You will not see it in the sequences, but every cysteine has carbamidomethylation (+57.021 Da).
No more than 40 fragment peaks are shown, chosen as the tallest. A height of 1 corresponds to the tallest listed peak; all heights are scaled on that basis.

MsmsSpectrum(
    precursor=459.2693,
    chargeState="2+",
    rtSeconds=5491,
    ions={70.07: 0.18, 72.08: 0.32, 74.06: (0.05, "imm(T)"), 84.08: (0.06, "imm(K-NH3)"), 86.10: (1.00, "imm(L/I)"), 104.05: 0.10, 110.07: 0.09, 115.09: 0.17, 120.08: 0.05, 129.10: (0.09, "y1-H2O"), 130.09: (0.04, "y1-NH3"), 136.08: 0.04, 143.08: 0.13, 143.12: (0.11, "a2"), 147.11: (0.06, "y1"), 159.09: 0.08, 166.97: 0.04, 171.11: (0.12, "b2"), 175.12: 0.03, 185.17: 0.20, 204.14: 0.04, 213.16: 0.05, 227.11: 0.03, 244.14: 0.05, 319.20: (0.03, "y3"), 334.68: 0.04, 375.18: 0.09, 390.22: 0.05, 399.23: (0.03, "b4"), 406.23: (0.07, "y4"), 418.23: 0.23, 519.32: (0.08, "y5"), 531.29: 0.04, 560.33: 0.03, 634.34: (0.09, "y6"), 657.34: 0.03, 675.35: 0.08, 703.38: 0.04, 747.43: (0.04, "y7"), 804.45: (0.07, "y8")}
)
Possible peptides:
1) LGLDISATK (almost certain, 99%)
Theoretical neutral mass: 916.5229 Da; Backbone bonds with an ion: 7 of 8; Protein: Phenylalanine--tRNA ligase beta subunit (Farsb, Q9WUA2); Protein's organism: Mus musculus; Neutral mass: 916.524 Da

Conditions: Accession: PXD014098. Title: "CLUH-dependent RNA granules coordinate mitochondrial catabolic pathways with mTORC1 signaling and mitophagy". The sample analysed here came from Mus musculus. Proteins were subjected to digestion with trypsin. Data were collected with HCD fragmentation on Q Exactive.